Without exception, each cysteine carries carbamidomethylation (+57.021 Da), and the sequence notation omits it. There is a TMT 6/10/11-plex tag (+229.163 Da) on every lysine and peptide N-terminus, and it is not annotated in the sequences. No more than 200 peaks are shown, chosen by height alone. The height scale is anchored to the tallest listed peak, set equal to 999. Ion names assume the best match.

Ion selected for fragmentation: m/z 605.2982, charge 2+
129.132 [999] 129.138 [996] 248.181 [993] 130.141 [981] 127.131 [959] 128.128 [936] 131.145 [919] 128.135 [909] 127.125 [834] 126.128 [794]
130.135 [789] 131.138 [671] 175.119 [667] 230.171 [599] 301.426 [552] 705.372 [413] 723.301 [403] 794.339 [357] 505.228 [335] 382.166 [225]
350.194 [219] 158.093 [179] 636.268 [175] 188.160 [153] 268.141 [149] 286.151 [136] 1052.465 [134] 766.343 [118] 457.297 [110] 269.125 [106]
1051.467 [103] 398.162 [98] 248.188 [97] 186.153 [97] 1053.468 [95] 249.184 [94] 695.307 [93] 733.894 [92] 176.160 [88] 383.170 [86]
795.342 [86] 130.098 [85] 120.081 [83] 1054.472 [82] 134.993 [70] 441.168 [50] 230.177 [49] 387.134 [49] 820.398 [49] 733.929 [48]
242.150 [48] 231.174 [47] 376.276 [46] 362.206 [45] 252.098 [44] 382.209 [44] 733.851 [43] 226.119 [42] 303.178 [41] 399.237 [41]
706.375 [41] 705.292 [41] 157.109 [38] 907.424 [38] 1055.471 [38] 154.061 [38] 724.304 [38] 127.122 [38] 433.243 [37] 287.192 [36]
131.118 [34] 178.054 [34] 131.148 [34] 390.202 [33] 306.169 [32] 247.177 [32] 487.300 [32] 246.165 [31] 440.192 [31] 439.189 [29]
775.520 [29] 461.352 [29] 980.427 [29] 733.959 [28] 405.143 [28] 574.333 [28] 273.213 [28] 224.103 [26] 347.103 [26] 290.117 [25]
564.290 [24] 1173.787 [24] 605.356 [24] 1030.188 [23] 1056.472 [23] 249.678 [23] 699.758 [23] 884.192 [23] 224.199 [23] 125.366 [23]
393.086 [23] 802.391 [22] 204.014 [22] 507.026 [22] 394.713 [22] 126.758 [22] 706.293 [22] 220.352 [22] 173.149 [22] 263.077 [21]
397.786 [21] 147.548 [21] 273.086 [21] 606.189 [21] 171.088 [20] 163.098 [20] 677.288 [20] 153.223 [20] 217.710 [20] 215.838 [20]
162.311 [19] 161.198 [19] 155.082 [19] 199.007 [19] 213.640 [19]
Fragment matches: 175.119 y1, 303.178 y2, 487.300 y4, 574.333 y5, 705.372 y6, 820.398 y7, 390.202 b1, 505.228 b2, 636.268 b3, 723.301 b4, 794.339 b5, 907.424 b6, 157.109 y1-H2O, 158.093 y1-NH3, 286.151 y2-NH3, 399.237 y3-NH3, 802.391 y7-H2O, 705.292 b4-H2O, 362.206 a1, 695.307 a4, 766.343 a5, 290.117 internal MSA, 405.143 internal DMSA, 230.171 whole tag, 126.128 reporter, 127.122 reporter, 127.125 reporter, 127.131 reporter, 128.128 reporter, 128.135 reporter, 129.132 reporter, 129.138 reporter, 130.135 reporter, 130.141 reporter, 131.138 reporter, 131.145 reporter, 131.148 reporter, 231.174 whole tag iso1, 706.293 b4-H2O iso1, 706.375 y6 iso1, 724.304 b4 iso1, 795.342 b5 iso1
Shortlist:
  CDMSALQR	99%
Mods: only the fixed ones; Elemental formula: C45[13C]4H85N14[15N]O16S2; Theoretical neutral mass: 1208.5845 Da; Mass error: -2.2 ppm; Intensity explained: 72%; Backbone bonds with an ion: 7 of 7; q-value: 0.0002; Protein match: SWI/SNF-related matrix-associated actin-dependent regulator of chromatin subfamily A member 4 (Smarca4, Q3TKT4); Organism: Mus musculus; Order taken from the database: none

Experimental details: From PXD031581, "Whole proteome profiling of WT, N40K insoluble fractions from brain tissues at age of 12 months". Species of origin: Mus musculus. Sample conditions: run type: fraction series; material: hippocampus; time: 12 months of age; extract: RIPA-insoluble fraction (8 M urea, 2% SDS); tmt mix: wild type and N40K transgenic; fraction: 35. Protein digestion was performed with trypsin. The mass spectrometer used was Q Exactive HF, with HCD as the fragmentation method.